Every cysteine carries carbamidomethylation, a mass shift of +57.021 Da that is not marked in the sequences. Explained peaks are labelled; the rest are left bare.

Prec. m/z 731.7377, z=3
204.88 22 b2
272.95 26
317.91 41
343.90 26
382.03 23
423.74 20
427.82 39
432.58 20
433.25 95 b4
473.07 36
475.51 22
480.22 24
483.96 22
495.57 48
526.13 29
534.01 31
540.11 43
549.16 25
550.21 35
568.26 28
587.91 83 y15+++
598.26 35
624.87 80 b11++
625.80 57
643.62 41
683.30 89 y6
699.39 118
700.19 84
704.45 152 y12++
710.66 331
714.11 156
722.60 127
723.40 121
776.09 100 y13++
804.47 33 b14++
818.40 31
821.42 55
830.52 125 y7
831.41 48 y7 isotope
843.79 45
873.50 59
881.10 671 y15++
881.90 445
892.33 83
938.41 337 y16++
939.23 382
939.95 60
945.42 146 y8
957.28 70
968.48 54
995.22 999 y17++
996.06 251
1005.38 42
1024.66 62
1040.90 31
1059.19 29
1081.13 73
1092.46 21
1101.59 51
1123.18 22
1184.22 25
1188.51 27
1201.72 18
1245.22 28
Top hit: GM[Oxidation]LDPLE[Methyl]VHLLDFPNIVIK (0.90)
PTMs: oxidation on M2 and methylation on E7; Chemical formula: C102H165N23O28S; Monoisotopic mass: 2192.1915 Da; Matched intensity: 45%; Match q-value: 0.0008; Source protein: Pre-mRNA-processing-splicing factor 8 (PRPF8, Q6P2Q9); Residues: 1867-1885; Taxon: Homo sapiens; Precursor neutral mass: 2192.191 Da; Residues the ladder does not order: G1-M2, P5-L6, V8-L11, N15-K19

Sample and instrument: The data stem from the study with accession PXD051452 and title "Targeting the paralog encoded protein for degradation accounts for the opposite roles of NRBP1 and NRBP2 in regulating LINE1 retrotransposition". Origin (species): Homo sapiens. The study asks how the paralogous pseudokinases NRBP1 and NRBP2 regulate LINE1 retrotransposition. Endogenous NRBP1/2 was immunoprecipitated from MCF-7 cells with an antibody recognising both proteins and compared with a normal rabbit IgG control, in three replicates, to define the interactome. CHAPS lysis, anti-NRBP1/2 or IgG immunoprecipitation on Protein G Dynabeads, 4–12% Bis-Tris gel, in-gel trypsin digestion; nanoLC C18 on LTQ Orbitrap XL (TOP5) or Orbitrap Elite (TOP25), data-dependent acquisition. The sample: strain: MCF-7; material: cells; extract: immunoprecipitate, in-gel trypsin digest. enzyme=trypsin. Fragments were measured at unit resolution, so match them within 0.5 m/z.